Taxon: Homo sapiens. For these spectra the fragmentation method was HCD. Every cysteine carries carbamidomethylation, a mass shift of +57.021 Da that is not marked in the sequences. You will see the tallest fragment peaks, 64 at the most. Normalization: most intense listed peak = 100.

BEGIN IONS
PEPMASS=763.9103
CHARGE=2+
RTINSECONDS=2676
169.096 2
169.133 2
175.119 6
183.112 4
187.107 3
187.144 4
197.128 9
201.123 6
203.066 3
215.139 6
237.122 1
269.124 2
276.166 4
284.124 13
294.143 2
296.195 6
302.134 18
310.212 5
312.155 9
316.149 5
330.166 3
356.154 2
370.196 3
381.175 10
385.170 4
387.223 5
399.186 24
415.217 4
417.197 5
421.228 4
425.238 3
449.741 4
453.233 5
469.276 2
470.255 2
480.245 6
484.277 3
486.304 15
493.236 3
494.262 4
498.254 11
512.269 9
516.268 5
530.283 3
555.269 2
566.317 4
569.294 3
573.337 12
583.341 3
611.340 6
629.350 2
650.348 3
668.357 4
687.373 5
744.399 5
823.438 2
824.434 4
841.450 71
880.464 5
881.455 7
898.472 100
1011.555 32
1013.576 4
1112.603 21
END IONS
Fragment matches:
mz,ion
175.119,y1
276.166,y2
486.304,y4
573.337,y5
687.373,y6
744.399,y7
841.450,y8
421.228,y8^2+
898.472,y9
449.741,y9^2+
1011.555,y10
1112.603,y11
187.107,b2
302.134,b3
415.217,b4
516.268,b5
629.350,b6
469.276,y4-NH3
823.438,y8-H2O
880.464,y9-H2O
169.096,b2-H2O
284.124,b3-H2O
498.254,b5-H2O
611.340,b6-H2O
668.357,b7-H2O
387.223,a4
187.144,int. LT-CO
197.128,int. LT-H2O
203.066,int. SD
215.139,int. LT
269.124,int. PGN
312.155,int. DLT-H2O
316.149,int. SDL
330.166,int. DLT
356.154,int. PGNS
417.197,int. SDLT
Peptide: VSDLTLGPGNSPITR
Assignment confidence: 99%
Mods: none
Formula: C65H111N19O23
Monoisotopic mass: 1525.8100 Da
Backbone bonds with an ion: 12 of 14
Source protein: AMMECR1-like protein (AMMECR1L, Q6DCA0)
Residues whose order the peaks leave open: V1-S2, P12-I13